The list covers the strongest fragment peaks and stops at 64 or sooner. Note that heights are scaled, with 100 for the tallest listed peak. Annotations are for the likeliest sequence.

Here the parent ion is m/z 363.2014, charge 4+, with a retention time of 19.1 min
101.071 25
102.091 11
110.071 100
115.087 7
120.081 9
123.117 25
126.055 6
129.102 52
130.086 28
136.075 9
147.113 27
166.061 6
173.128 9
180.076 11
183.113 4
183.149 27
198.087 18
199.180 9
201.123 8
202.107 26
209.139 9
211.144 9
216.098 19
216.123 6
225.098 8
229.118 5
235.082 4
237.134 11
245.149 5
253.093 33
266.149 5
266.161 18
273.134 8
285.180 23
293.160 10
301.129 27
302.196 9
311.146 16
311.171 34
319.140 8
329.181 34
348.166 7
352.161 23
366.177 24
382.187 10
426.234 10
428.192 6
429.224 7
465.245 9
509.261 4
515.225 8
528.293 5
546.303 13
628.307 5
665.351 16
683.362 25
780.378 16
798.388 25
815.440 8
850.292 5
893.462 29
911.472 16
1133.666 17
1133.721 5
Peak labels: 147.113: y1 +K; 546.303: y4 +VYH; 683.362: y5 +H; 798.388: y6 +D; 911.472: y7 +I; 216.098: b2 +QS; 329.181: b3 +L; 426.234: b4 +P; 129.102: y1-H2O; 130.086: y1-NH3; 266.161: y2-H2O; 429.224: y3-H2O; 528.293: y4-H2O; 780.378: y6-H2O; 893.462: y7-H2O; 198.087: b2-H2O; 311.171: b3-H2O; 101.071: a1; 173.128: int(SL-CO); 183.113: int(SL-H2O); 183.149: int(LP-CO); 201.123: int(SL); 209.139: int(HV-CO); 211.144: int(LP); 225.098: int(DH-CO); 229.118: int(ID); 237.134: int(HV); 253.093: int(DH); 273.134: int(YH-CO); 301.129: int(YH); 352.161: int(DHV); 366.177: int(IDH); 465.245: int(IDHV); 515.225: int(DHVY); 110.071: H immonium; 136.075: Y immonium
Proposed peptide: QSLPIIDHVYHK
Chance of being right: 0.99
Modifications: none
Molecular formula: C67H104N18O18
Calculated mass: 1448.7776 Da
Matched intensity: 72%
Protein match: High molecular weight rhoptry protein 2 (RhopH2, C0H571)
Taxon: Plasmodium falciparum
Measured neutral mass: 1448.776 Da
Order not shown by the fragments: Q1-S2, V9-H11

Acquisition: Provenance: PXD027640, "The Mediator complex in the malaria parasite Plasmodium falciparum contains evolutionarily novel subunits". Derived from Plasmodium falciparum 3D7. Digestion of the proteins employed trypsin. The measurements were made on Q Exactive.